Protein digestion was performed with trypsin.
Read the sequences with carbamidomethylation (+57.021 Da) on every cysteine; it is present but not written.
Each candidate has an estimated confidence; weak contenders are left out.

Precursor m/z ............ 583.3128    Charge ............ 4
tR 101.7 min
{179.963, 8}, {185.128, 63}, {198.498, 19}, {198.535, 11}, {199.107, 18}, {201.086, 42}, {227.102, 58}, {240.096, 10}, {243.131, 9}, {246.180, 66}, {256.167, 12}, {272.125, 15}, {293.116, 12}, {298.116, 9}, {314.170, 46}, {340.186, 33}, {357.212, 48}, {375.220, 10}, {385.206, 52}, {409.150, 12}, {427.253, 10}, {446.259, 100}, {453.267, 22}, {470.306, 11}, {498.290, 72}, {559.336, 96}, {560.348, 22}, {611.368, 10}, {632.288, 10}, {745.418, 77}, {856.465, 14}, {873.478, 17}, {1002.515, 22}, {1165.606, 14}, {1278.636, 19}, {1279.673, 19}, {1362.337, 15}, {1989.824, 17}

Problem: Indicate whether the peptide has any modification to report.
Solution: No, none.

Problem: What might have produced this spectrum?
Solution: {"IAAEILNTPELYEQWLAEVK": 0.99}

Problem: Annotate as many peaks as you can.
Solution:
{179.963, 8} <none>, {185.128, 63} <b2>, {198.498, 19} <none>, {198.535, 11} <none>, {199.107, 18} <int(TP)>, {201.086, 42} <int(AE)>, {227.102, 58} <int(PE)>, {240.096, 10} <none>, {243.131, 9} <int(EI)>, {246.180, 66} <y2>, {256.167, 12} <b3>, {272.125, 15} <int(AAE)>, {293.116, 12} <none>, {298.116, 9} <none>, {314.170, 46} <int(AEI)>, {340.186, 33} <int(PEL)>, {357.212, 48} <y3-18>, {375.220, 10} <y3>, {385.206, 52} <b4>, {409.150, 12} <none>, {427.253, 10} <int(AEIL)>, {446.259, 100} <y4>, {453.267, 22} <none>, {470.306, 11} <none>, {498.290, 72} <b5>, {559.336, 96} <y5>, {560.348, 22} <none>, {611.368, 10} <b6>, {632.288, 10} <int(PELYE)>, {745.418, 77} <y6>, {856.465, 14} <y7-17>, {873.478, 17} <y7>, {1002.515, 22} <y8>, {1165.606, 14} <y9>, {1278.636, 19} <none>, {1279.673, 19} <none>, {1362.337, 15} <none>, {1989.824, 17} <none>